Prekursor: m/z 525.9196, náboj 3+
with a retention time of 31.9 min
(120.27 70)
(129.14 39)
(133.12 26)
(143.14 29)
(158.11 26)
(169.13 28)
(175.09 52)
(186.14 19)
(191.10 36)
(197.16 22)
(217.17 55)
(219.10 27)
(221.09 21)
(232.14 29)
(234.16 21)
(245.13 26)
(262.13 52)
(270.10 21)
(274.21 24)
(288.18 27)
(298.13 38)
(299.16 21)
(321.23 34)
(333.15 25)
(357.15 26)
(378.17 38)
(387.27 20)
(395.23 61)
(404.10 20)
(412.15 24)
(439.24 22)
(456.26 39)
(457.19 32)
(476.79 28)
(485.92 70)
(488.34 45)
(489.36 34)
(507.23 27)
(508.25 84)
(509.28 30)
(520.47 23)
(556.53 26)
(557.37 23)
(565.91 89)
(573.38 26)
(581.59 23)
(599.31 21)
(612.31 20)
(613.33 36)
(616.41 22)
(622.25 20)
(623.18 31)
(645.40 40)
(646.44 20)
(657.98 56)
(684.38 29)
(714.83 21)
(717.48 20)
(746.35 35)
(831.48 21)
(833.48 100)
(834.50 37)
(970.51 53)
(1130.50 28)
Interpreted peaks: 175.09 (y1 +R) | 232.14 (y2 +G) | 395.23 (y3 +Y) | 508.25 (y4 +L) | 645.40 (y5 +H) | 746.35 (y6 +T) | 833.48 (y7 +S) | 970.51 (y8 +H) | 485.92 (y8^2+) | 1130.50 (y9 +C(+57.02)) | 565.91 (y9^2+) | 622.25 (y10^2+ +L) | 657.98 (y11^2+ +A) | 439.24 (y11^3+) | 714.83 (y12^2+ +N) | 262.13 (b2 +FN) | 333.15 (b3 +A) | 357.15 (b9^3+) | 158.11 (y1-NH3) | 245.13 (b2-NH3) | 234.16 (a2) | 509.28 (y4 M+1) | 646.44 (y5 M+1) | 834.50 (y7 M+1)
Best match: FNALC(+57.02)HSTHLYGR
Est. probability: 99%
Matched intensity: 47%
Backbone bonds with an ion: 12 of 12
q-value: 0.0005
Protein's organism: Homo sapiens
Termini: one end was not made by the enzyme
Residues whose order the peaks leave open: none

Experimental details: The sample material stems from Homo sapiens. Recorded for this sample: run type: fraction series; strain: HCCLM3; material: cultured cells; health: hepatocellular carcinoma; medium: DMEM with 10% fetal bovine serum; extract: whole-cell lysate tryptic peptides, high-pH reversed-phase fractionated; fraction: 6. Proteolytic enzyme: trypsin. Data were collected with HCD fragmentation on Q Exactive HF. Low-resolution MS/MS; allow 0.5 m/z on fragment masses.